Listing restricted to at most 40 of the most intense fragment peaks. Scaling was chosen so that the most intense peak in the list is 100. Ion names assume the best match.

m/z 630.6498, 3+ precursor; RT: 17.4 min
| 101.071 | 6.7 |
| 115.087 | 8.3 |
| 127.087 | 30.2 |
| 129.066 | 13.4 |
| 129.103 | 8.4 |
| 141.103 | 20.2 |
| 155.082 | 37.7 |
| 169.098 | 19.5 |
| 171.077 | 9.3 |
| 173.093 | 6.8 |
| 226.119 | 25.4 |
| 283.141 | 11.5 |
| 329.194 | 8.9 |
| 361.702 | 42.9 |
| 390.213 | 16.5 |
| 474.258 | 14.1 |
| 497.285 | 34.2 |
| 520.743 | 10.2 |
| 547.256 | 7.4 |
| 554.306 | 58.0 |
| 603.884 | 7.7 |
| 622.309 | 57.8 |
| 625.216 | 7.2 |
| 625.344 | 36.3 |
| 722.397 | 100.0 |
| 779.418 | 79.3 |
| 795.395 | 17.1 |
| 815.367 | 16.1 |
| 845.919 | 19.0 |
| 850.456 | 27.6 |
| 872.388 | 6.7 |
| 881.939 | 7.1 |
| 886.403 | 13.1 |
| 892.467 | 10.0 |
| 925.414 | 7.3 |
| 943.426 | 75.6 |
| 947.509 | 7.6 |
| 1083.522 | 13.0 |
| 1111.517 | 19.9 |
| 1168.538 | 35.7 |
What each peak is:
329.194 y(3)
497.285 y(5)
554.306 y(6)
625.344 y(7)
722.397 y(8)
361.702 y(8)^2+
779.418 y(9)
390.213 y(9)^2+
850.456 y(10)
947.509 y(11)
474.258 y(11)^2+
795.395 y(18)^2+
845.919 y(19)^2+
129.066 b(2)
815.367 b(9)
886.403 b(10)
943.426 b(11)
520.743 b(12)^2+
1111.517 b(13)
1168.538 b(14)
622.309 y(15)-18^2+
283.141 b(4)-18
925.414 b(11)-18
547.256 b(13)-18^2+
101.071 a(2)
1083.522 a(13)
127.087 internal-GP-28
141.103 internal-PA-28
155.082 internal-GP
169.098 internal-PA
173.093 internal-AT
226.119 internal-AGP
Proposed sequence: AGATGDRGEAGPAGPAGPAGPR
Posterior probability: 0.99
Alternatives: none found
Modified residues: none
Elemental formula: C77H124N28O28
Theoretical neutral mass: 1888.9140 Da
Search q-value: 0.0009
Observed mass: 1888.928 Da
Order not fixed by the main ion series: A1-G2, G5-E9, P18-A19, G20-R22

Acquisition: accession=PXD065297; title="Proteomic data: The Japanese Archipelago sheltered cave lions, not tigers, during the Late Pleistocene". Sample details: organism: Panthera tigris; material: bone; setting: modern museum specimen; extract: ammonium bicarbonate extraction, trypsin digestion. The digesting enzyme was trypsin. Spectra were acquired by HCD fragmentation; the instrument was Orbitrap Exploris 480.